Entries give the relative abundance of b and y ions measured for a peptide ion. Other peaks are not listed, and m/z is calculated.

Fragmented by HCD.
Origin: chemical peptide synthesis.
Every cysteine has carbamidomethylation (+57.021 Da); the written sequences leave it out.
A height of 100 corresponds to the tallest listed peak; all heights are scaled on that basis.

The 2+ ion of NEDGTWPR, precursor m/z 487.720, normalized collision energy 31
175.1190 33 y1
244.0928 31 b2
272.1717 66 y2
308.6637 1 y5++
359.1198 4 b3
366.1772 2 y6++
430.6985 24 y7++
458.2510 30 y3
517.1889 1 b5
559.2987 13 y4
616.3202 67 y5
731.3471 100 y6
800.3210 1 b7

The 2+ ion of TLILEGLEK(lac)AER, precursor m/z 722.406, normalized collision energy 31
175.1190 21 y1
215.1390 100 b2
304.1616 9 y2
328.2231 36 b3
375.1987 7 y3
409.2243 8 y6++
441.3072 6 b4
502.2564 8 y8++
558.7984 1 y9++
575.3148 13 y4
615.3405 1 y10++
627.3712 1 b6
704.3574 19 y5
740.4553 2 b7
817.4414 8 y6
869.4979 3 b8
874.4629 66 y7
1003.5055 58 y8
1116.5895 52 y9
1229.6736 22 y10

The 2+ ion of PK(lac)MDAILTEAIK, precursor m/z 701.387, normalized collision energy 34
147.1128 54 y1
260.1969 23 y2
298.1761 100 b2
331.2340 19 y3
421.2280 5 b7++
429.2166 35 b3
460.2766 9 y4
471.7519 10 b8++
544.2435 22 b4
561.3243 25 y5
615.2807 26 b5
674.4083 24 y6
728.3647 45 b6
787.4924 14 y7
841.4488 22 b7
858.5295 18 y8
942.4965 6 b8
973.5565 39 y9
1071.5391 4 b9
1104.5969 78 y10
1142.5762 7 b10
1304.7130 23 y11

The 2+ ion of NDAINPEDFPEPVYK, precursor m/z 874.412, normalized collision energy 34
147.1128 22 y1
230.0771 58 b2
301.1143 100 b3
310.1761 13 y2
414.1983 15 b4
506.2973 43 y4
732.3926 36 y6
879.4611 21 y7
994.4880 11 y8
1220.5834 49 y10
1334.6263 23 y11

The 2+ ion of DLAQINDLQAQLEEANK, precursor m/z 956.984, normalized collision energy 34
147.1128 10 y1
229.1183 100 b2
261.1557 22 y2
300.1554 56 b3
332.1928 23 y3
428.2140 43 b4
461.2354 29 y4
541.2980 14 b5
590.2780 32 y5
655.3409 7 b6
703.3621 31 y6
770.3679 7 b7
831.4207 21 y7
883.4520 4 b8
902.4578 47 y8
1011.5106 3 b9
1030.5164 29 y9
1082.5476 2 b10
1143.6005 25 y10
1258.6273 21 y11
1372.6703 68 y12
1485.7544 31 y13
1613.8130 4 y14

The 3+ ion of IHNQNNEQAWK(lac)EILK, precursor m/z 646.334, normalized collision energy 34
147.1128 100 y1
187.1441 30 y3++
251.1503 47 b2
260.1969 31 y2
365.1932 23 b3
493.2518 18 b4
702.4396 27 y5
718.3393 16 b11++
721.3376 16 b6
888.5189 19 y6
959.5560 25 y7

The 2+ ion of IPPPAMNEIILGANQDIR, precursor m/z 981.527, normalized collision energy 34
175.1190 36 y1
211.1441 27 b2
288.2030 72 y2
308.1969 6 b3
773.3900 27 y7
850.4128 13 b8
876.4591 100 y16++
886.4741 33 y8
924.9855 68 y17++
963.4968 8 b9
999.5582 38 y9
1112.6422 18 y10
1241.6848 10 y11
1355.7278 15 y12
1486.7682 8 y13
1654.8582 38 y15
1751.9109 62 y16